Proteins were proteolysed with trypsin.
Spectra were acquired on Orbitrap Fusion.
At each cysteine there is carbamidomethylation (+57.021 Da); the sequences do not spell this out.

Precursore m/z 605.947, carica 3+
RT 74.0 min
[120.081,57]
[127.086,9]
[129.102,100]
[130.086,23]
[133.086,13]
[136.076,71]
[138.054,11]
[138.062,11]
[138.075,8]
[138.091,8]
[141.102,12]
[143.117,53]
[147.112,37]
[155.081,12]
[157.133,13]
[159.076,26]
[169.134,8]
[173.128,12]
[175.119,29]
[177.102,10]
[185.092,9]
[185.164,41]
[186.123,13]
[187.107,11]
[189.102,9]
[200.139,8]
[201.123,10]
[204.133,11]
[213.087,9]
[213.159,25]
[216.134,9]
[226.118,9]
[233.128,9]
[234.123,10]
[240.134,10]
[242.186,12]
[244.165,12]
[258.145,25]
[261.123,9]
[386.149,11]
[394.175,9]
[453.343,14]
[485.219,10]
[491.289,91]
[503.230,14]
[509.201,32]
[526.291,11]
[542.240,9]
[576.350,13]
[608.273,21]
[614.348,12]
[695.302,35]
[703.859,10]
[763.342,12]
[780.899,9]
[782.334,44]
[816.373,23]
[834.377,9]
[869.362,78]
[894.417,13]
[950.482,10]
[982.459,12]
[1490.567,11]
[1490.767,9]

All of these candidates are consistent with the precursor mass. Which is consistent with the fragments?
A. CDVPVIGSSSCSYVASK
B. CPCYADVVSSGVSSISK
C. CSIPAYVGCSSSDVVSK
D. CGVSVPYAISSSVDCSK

The answer is D, CGVSVPYAISSSVDCSK. b and y ions that find a matching peak: 1 for A, 1 for B, 1 for C and 11 for D.

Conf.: 99%
Peak assignments: 129.10 = y1-H2O | 130.09 = y1-NH3 | 136.08 = Imm-Y | 147.11 = y1 | 216.13 = y2-H2O | 386.15 = b4-H2O | 394.18 = y3 | 485.22 = b5-H2O | 503.23 = b5 | 509.20 = y4 | 608.27 = y5 | 695.30 = y6 | 763.34 = b7 | 782.33 = y7 | 816.37 = b8-H2O | 834.38 = b8 | 869.36 = y8 | 982.46 = y9